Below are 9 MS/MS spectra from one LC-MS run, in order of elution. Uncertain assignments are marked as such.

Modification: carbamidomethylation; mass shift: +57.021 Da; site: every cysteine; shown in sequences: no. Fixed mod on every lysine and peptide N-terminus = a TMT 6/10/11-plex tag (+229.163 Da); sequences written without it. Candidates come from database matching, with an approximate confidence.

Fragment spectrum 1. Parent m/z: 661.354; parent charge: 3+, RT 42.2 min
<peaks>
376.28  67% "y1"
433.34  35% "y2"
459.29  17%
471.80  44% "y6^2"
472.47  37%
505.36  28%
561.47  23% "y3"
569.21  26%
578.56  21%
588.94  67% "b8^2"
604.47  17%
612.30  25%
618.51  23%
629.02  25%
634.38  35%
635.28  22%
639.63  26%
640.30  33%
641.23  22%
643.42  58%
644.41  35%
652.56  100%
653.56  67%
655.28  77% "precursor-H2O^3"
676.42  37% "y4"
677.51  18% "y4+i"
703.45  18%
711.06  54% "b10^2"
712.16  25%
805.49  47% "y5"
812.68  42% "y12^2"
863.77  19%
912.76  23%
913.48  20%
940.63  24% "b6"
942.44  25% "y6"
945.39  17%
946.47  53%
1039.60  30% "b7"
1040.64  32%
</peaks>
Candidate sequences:
1. QPQEEVVHEDQGK isolated at M+1 0.99
Explained intensity: 42%

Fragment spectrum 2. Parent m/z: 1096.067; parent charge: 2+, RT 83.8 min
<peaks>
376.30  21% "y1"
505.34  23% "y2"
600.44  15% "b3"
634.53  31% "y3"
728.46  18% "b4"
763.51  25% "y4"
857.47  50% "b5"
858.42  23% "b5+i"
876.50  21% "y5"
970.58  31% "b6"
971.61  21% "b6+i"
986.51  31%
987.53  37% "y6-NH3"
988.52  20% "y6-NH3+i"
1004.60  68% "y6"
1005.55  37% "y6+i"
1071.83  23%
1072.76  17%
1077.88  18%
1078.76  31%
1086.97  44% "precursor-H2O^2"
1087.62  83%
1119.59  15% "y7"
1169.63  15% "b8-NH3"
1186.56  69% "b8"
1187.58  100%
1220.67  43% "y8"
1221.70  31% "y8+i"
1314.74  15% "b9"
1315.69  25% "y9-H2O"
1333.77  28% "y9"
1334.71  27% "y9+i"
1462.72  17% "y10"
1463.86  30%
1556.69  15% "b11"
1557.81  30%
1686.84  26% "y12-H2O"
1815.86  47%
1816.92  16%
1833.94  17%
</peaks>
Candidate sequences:
1. QQNQEITDQLEEEK isolated at M+1 0.99
Explained intensity: 65%

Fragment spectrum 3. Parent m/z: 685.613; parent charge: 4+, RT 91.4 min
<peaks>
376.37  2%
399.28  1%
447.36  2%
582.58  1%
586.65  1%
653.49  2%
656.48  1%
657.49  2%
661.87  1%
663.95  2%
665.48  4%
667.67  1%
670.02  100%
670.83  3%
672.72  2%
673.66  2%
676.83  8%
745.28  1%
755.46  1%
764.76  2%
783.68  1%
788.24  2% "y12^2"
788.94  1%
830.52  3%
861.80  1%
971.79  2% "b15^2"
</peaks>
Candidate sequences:
1. NVIIWGNHSSTQYPDVNHAK isolated at M+1 0.25
2. N[Deamidated]VIIWGNHSSTQYPDVNHAK 0.25
3. NVIIWGNHSSTQ[Deamidated]YPDVNHAK 0.15
4. NVIIWGN[Deamidated]HSSTQYPDVNHAK 0.10

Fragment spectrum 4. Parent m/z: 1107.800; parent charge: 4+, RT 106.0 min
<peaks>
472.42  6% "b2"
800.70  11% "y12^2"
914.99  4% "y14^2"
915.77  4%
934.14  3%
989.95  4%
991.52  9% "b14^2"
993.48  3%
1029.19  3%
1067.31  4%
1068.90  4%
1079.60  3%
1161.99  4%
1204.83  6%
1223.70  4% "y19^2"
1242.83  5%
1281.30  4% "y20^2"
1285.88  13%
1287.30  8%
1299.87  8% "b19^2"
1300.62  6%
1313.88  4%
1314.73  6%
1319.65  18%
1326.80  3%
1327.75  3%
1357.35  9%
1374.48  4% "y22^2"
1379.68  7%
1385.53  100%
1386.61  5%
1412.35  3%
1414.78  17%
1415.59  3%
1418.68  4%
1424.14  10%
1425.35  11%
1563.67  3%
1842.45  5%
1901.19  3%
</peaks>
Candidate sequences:
1. ELPPPSEEIKTGEDEDEEDNDALLKENESPDVR isolated at M+2 0.50
2. ELPPPSEEIKTGEDEDEEDN[Deamidated]DALLKENESPDVR isolated at M+1 0.35

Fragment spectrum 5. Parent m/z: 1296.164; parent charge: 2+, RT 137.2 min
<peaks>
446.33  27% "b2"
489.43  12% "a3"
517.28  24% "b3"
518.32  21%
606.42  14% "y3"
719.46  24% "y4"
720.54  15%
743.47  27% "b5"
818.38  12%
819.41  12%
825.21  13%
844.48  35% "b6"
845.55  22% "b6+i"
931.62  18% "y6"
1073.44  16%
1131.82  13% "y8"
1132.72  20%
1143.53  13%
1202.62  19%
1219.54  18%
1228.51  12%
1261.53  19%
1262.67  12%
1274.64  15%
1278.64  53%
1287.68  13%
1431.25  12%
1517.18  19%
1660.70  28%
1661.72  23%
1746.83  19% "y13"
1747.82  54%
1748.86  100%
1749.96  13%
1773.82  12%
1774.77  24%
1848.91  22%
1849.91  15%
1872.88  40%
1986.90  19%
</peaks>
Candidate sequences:
1. SEAPETPMEEEAELVLTEK isolated at M+1 0.99
Explained intensity: 26%

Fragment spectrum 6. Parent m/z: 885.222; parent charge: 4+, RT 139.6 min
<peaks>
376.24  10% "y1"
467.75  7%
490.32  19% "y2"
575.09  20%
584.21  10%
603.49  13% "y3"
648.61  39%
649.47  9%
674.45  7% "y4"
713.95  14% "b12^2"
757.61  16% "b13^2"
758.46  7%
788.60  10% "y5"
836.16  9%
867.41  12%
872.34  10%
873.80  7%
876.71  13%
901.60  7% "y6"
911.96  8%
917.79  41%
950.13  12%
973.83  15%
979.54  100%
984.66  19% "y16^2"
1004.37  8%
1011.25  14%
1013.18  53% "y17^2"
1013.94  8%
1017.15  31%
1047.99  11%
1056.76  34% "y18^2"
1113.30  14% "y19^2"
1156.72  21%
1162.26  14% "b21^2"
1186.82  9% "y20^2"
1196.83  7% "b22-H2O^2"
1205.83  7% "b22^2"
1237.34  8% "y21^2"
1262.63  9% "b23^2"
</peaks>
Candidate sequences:
1. TVPPAVTGITFLSGGQSEEEASINLNAINK plus a sodium ion in place of a proton (+21.982 Da), site not determined 0.40

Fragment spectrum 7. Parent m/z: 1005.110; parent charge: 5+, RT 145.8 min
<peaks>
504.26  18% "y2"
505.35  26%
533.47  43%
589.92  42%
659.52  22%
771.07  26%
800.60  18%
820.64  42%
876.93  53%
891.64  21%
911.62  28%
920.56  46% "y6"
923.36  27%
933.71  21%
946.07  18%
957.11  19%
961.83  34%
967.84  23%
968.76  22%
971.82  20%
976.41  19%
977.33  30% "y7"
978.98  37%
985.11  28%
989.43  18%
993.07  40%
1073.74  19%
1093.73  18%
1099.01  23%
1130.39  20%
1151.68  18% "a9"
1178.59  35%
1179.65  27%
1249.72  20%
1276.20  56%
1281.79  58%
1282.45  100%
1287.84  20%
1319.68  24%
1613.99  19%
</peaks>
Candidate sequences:
1. HSN[Deamidated]ALVDVLPPEADSSIMMLTSDQKPDVMYADIGGMDIQK isolated at M+1 0.30
2. HSNALVDVLPPEADSSIMMLTSDQ[Deamidated]KPDVMYADIGGMDIQK isolated at M+1 0.20
3. HSNALVDVLPPEADSSIMMLTSDQKPDVMYADIGGMDIQK isolated at M+2 0.05

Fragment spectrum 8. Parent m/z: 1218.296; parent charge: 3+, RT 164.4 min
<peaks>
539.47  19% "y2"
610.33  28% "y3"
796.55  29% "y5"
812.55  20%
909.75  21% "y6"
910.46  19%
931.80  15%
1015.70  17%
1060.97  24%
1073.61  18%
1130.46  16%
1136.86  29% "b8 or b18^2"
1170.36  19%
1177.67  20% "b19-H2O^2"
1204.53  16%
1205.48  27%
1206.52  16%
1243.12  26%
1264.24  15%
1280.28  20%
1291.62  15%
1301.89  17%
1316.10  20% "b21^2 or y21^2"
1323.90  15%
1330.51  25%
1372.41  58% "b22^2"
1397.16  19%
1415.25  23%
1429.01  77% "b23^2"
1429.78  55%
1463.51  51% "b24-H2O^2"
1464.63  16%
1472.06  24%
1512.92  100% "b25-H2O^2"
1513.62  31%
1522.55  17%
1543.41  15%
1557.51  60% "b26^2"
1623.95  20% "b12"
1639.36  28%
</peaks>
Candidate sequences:
1. HVVLDEVDQMLDMGFADQVEEILSVAYK isolated at M+1 0.85
Explained intensity: 48%

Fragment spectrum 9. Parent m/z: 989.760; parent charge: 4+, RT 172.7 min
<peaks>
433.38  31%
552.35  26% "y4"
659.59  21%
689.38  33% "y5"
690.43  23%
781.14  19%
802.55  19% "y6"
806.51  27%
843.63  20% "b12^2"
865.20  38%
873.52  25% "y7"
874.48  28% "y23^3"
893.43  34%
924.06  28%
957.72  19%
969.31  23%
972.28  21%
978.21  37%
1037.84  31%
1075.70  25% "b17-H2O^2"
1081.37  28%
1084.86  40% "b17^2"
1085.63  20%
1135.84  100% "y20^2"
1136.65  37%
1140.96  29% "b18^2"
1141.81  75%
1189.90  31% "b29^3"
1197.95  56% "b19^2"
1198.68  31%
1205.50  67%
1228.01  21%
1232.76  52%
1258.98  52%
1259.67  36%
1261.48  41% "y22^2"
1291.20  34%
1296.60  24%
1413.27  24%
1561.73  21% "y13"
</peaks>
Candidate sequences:
1. IPNFWVTTFVNHPQVSALLGEEDEEALHYLTR isolated at M+1 0.30
2. IPN[Deamidated]FWVTTFVNHPQVSALLGEEDEEALHYLTR 0.20
3. IPNFWVTTFVN[Deamidated]HPQVSALLGEEDEEALHYLTR 0.20
4. IPNFWVTTFVNHPQ[Deamidated]VSALLGEEDEEALHYLTR 0.15

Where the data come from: Taxonomy: Homo sapiens. Digest: trypsin. The fragmentation method was CID, and the measurements were made on Orbitrap Fusion Lumos. Low-resolution MS/MS; allow 0.5 m/z on fragment masses.